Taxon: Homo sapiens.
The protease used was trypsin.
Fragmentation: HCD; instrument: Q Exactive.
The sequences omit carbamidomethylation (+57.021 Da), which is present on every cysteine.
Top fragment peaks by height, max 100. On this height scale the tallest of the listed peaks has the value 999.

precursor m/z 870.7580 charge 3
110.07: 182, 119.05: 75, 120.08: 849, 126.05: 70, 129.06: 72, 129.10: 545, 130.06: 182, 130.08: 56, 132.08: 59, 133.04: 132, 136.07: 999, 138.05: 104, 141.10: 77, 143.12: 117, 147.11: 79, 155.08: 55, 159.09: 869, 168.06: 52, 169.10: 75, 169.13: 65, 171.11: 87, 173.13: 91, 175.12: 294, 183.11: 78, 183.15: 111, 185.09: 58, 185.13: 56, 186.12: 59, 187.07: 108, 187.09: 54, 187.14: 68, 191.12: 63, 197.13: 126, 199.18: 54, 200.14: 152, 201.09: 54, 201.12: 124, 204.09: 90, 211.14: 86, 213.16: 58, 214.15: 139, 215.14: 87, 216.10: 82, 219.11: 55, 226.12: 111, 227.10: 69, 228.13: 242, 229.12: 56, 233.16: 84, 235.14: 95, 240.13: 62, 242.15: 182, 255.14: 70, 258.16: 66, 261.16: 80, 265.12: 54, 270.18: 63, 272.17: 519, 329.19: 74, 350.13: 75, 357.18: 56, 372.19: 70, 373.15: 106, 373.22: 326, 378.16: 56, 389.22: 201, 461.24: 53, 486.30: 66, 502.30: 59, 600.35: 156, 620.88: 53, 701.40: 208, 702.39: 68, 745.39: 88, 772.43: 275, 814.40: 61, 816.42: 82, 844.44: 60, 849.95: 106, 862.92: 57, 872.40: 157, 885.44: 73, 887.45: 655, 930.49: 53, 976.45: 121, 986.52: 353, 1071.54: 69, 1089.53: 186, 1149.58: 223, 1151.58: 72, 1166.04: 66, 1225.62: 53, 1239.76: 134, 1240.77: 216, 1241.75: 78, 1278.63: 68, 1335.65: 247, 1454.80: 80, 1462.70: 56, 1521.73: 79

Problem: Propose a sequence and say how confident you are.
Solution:
#1 QLFIGGEACLWGEYVDATNLTPR, 0.99

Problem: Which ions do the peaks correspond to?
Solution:
| m/z | ion |
|---|---|
| 120.08 | immonium F |
| 133.04 | immonium C(cam) |
| 136.07 | immonium Y |
| 143.12 | internal IG-CO |
| 159.09 | immonium W |
| 171.11 | internal IG |
| 175.12 | y1 |
| 187.07 | internal GE |
| 187.14 | internal LT-CO |
| 197.13 | internal LT-H2O |
| 200.14 | internal NL-CO |
| 201.09 | internal EA |
| 214.15 | a2 |
| 215.14 | internal LT |
| 216.10 | internal TN |
| 228.13 | internal NL |
| 233.16 | internal LF-CO |
| 235.14 | y4-NH3(2+) |
| 242.15 | b2 |
| 255.14 | y2-NH3 |
| 261.16 | internal LF |
| 272.17 | y2 |
| 350.13 | internal GEY |
| 372.19 | b3-NH3 |
| 373.15 | internal WGE |
| 373.22 | y3 |
| 378.16 | internal YVD |
| 389.22 | b3 |
| 486.30 | y4 |
| 502.30 | b4 |
| 600.35 | y5 |
| 701.40 | y6 |
| 745.39 | b7 |
| 772.43 | y7 |
| 816.42 | b8 |
| 887.45 | y8 |
| 976.45 | b9 |
| 986.52 | y9 |
| 1089.53 | b10 |
| 1149.58 | y10 |
| 1278.63 | y11 |
| 1335.65 | y12 |
| 1521.73 | y13 |